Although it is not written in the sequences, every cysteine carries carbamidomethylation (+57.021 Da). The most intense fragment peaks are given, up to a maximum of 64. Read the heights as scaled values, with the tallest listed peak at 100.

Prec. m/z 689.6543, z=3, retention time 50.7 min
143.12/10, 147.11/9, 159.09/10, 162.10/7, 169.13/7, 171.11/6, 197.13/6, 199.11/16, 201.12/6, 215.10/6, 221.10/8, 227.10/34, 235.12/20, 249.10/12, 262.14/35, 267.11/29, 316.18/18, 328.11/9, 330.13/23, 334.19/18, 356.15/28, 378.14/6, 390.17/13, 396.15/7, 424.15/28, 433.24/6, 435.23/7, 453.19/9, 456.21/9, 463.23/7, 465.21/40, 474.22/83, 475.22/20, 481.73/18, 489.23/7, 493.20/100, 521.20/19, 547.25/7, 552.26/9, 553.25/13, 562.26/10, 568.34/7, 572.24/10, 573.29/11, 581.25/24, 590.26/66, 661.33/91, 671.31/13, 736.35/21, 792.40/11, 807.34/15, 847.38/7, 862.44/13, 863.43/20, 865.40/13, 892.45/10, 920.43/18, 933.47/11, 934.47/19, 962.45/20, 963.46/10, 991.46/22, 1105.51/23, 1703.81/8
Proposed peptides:
- GAWEHPEIANPEYVPDDK [high, 99%]
Molecular formula: C93H131N23O31 | Theoretical neutral mass: 2065.9381 Da | Precursor mass error: +1.4 ppm | Backbone bonds with an ion: 11 of 17 | Protein match: Calreticulin (Calr, P29413) | Protein positions: 287-304 | Taxon: Drosophila melanogaster | Precursor neutral mass: 2065.941 Da | Order not shown by the fragments: G1-H5, P6-E7, P15-D16
Assigned peaks:
493.20  internal EHPE
474.22  y4+
262.14  y2+
581.25  b5+
1105.51  b10+
991.46  b9+
736.35  y6+
962.45  y8+
475.22  internal YVPD
920.43  b8+
481.73  y8++
807.34  b7+
390.17  internal PEY
553.25  b10++
865.40  y7+
573.29  y5+
963.46  a9+
159.09  immonium W
147.11  y1+
328.11  internal PDD
456.21  y4-H2O+
453.19  internal WEH
489.23  internal PEYV
847.38  y7-H2O+

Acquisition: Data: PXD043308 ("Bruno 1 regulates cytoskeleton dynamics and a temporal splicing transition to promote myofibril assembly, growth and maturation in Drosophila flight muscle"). Sample from Drosophila melanogaster. The protease used was trypsin. Instrument used: Q Exactive HF. Fragmentation used: HCD.